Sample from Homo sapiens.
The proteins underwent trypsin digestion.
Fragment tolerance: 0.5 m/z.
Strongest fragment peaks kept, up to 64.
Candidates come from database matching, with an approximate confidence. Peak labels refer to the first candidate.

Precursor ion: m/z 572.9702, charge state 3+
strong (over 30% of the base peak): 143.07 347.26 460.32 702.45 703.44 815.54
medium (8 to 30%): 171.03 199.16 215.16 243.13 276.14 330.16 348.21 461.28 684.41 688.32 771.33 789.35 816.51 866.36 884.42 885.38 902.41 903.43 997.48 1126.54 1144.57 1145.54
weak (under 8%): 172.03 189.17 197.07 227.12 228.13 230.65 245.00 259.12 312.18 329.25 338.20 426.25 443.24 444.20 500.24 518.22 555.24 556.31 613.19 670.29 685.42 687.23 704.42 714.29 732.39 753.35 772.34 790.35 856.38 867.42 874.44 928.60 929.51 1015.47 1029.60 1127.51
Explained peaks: {"143.07": "a2+", "171.03": "b2+ or y1-H2O+", "189.17": "y1+", "230.65": "y4++", "259.12": "y2-NH3+", "276.14": "y2+", "330.16": "y3-NH3+", "347.26": "y3+", "426.25": "b5-H2O+", "460.32": "y4+", "461.28": "y4+ isotope", "555.24": "b6-H2O+", "670.29": "b7-H2O+", "684.41": "y6-H2O+", "688.32": "b7+", "702.45": "y6+", "703.44": "y6+ isotope", "771.33": "b8-H2O+", "772.34": "b8-H2O+ isotope", "789.35": "b8+", "790.35": "b8+ isotope", "815.54": "y7+", "816.51": "y7+ isotope", "884.42": "b9-H2O+", "885.38": "b9-H2O+ isotope", "902.41": "b9+", "903.43": "b9+ isotope", "928.60": "y8+", "929.51": "y8+ isotope", "997.48": "b10-H2O+", "1015.47": "b10+", "1029.60": "y9+", "1126.54": "b11-H2O+", "1127.51": "b11-H2O+ isotope", "1144.57": "b11+", "1145.54": "b11+ isotope"}
Best candidate: GLGTDEDTLIEILASR[+14.0157]
Estimated probability: 0.90
Mods: methylation on R16
Formula: C73H125N19O28
Precursor error: -3.1 ppm
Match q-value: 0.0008
Protein match: Annexin A1 (ANXA1, P04083)
Protein positions: 129-144
Precursor neutral mass: 1715.889 Da